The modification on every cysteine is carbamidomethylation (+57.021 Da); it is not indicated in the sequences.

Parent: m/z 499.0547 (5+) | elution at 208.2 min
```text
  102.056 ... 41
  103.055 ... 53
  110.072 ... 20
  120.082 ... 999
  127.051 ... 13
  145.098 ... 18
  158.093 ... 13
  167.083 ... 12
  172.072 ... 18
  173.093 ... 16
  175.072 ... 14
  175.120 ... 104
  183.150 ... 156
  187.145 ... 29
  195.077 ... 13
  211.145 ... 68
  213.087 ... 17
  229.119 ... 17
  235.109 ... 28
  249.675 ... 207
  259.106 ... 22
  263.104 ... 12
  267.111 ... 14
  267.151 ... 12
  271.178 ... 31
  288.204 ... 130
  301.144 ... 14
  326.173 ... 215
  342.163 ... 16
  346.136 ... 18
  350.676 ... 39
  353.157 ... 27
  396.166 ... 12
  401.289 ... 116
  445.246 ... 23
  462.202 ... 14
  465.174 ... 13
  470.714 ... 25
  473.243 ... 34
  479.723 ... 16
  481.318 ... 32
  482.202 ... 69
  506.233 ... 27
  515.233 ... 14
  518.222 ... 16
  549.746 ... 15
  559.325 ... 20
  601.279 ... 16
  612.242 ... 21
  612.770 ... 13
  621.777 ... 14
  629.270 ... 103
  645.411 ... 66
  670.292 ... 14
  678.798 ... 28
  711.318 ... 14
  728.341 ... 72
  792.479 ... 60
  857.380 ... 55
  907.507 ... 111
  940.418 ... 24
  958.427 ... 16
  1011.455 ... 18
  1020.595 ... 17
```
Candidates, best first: {"NTHEFVETASSGNPLDFFPILR": "firm"}
PTMs: none | Calculated monoisotopic mass: 2490.2179 Da | Share of listed intensity explained: 91% | Cleavages seen: 16 of 21 | Source protein: Cytochrome P450 1A2 (CYP1A2, P05177) | Residues: 222-243 | Taxon: Homo sapiens | Order not fixed by the main ion series: N1-H3, S10-N13
Peak annotations: 102.056 immonium E | 110.072 immonium H | 120.082 immonium F | 145.098 internal-TA-CO | 158.093 y1-NH3+ | 172.072 internal-GN | 173.093 internal-TA | 175.072 internal-SS | 175.120 y1+ | 183.150 internal-PL-CO | 211.145 internal-PL | 229.119 internal-VE | 235.109 internal-DF-CO | 249.675 y4++ | 259.106 internal-SGN | 263.104 internal-DF | 267.111 internal-HE | 271.178 y2-NH3+ | 288.204 y2+ | 326.173 internal-PLD | 346.136 internal-SSGN | 353.157 b3+ | 401.289 y3+ | 465.174 b4-NH3+ | 470.714 b8-H2O++ | 473.243 internal-PLDF | 479.723 b8++ | 481.318 y4-NH3+ | 482.202 b4+ | 506.233 b9-H2O++ | 515.233 b9++ | 549.746 b10-H2O++ | 559.325 y9++ | 601.279 a5+ | 612.242 b5-NH3+ | 621.777 b12-H2O++ | 629.270 b5+ | 645.411 y5+ | 678.798 b13-H2O++ | 711.318 b6-NH3+ | 728.341 b6+ | 792.479 y6+ | 857.380 b7+ | 907.507 y7+ | 940.418 b8-H2O+ | 958.427 b8+ | 1011.455 b9-H2O+ | 1020.595 y8+

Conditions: The sample is from Homo sapiens. Digested with trypsin. Fragmentation mode: HCD.